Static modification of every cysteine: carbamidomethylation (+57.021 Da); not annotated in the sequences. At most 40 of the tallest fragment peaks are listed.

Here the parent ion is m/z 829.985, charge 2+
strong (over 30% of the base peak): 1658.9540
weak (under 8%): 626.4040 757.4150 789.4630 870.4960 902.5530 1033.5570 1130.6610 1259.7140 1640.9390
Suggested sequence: LGTKEDLIYPVVVGR [90%]
Mods: none
Formula: C76H127N19O22
Monoisotopic mass: 1657.9403 Da
Share of listed intensity explained: 98%
Cleavages seen: 5 of 14
Neutral mass: 1657.955 Da
Cleavage: one end was not made by the enzyme
Peak labels: y6 at 626.4040; y7 at 789.4630; y8 at 902.5530; y10 at 1130.6610; y11 at 1259.7140; b7 at 757.4150; b8 at 870.4960; b9 at 1033.5570; prec at 1658.9540

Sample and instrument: Derived from Phytophthora nicotianae. Conditions of this sample: material: zoospore flagella membrane fraction; time: zoospore stage; medium: V8 liquid medium, then 2% water agar for 7 days, zoospores released in water; extract: membrane-enriched (Mem-PER), SDS-PAGE gel band in-gel tryptic digest. Protease for the digest: trypsin. Note that the instrument was timsTOF Pro.